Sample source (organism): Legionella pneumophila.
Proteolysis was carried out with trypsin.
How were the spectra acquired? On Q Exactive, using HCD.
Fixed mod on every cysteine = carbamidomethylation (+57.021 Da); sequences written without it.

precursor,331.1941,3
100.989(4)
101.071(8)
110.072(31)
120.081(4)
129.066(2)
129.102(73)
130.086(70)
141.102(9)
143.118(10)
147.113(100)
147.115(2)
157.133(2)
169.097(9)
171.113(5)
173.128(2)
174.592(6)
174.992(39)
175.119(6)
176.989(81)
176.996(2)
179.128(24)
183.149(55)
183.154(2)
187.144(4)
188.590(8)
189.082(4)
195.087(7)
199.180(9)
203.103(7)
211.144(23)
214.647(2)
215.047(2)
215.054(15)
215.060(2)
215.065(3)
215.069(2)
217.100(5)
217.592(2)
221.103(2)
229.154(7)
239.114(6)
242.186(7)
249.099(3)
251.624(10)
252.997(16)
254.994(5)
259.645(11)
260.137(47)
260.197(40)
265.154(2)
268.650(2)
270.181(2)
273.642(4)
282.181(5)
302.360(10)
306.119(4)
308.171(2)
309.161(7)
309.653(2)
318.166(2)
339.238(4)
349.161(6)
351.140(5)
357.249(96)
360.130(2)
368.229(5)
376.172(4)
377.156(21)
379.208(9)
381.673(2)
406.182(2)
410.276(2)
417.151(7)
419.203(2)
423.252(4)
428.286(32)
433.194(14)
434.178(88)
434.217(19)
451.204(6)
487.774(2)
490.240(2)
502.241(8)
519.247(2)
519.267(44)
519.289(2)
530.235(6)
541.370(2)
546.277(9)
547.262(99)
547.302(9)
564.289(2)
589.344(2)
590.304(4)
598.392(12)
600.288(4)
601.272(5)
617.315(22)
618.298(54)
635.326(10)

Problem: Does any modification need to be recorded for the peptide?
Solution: None to report.

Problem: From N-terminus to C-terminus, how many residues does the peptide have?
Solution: It contains 9 residues.

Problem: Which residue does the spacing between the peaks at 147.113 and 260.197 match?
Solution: The spacing comes out at 113.084. That corresponds to leucine or isoleucine (L/I), residue mass 113.084.

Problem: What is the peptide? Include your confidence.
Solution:
1. QQHGLAPLK (confidence 0.99)

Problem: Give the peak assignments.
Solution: a1 (101.07); H immonium (110.07); y1-H2O (129.10); y1-NH3 (130.09); int AP-CO (141.10); int GL-CO (143.12); y1 (147.11); int AP (169.10); int GL (171.11); y3 2+ (179.13); int PL-CO (183.15); b3-H2O 2+ (188.59); b3-NH3 2+ (189.08); int HG (195.09); int PL (211.14); y4 2+ (214.65); b4-H2O 2+ (217.10); b4-NH3 2+ (217.59); b2-H2O (239.11); y2-H2O (242.19); y2 (260.20); b5-H2O 2+ (273.64); int LAP (282.18); int HGL (308.17); b6-H2O 2+ (309.16); b6-NH3 2+ (309.65); b6 2+ (318.17); y3-H2O (339.24); y3 (357.25); y7 2+ (368.23); b3-H2O (376.17); b3-NH3 (377.16); int HGLA (379.21); y4-H2O (410.28); y4 (428.29); b4-H2O (433.19); b4-NH3 (434.18); b4 (451.20); y5 (541.37); b5-H2O (546.28); b5-NH3 (547.26); b5 (564.29); y6 (598.39); b6-H2O (617.32); b6-NH3 (618.30); b6 (635.33)

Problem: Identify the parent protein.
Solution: CAP domain-containing protein (JBJ86_10960, A0AAN5PKN7), residues 51 to 59; it is shared, with other genes numbering 2.

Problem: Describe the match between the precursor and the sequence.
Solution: The calculated value is m/z 331.1943, and the resulting error is -0.6 ppm.

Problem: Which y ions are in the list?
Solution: y1, y2, y3, y4, y5, y6 and y7.

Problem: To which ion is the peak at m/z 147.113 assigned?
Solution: The m/z 147.113 peak is y1, meaning the last residue (K), charge 1+.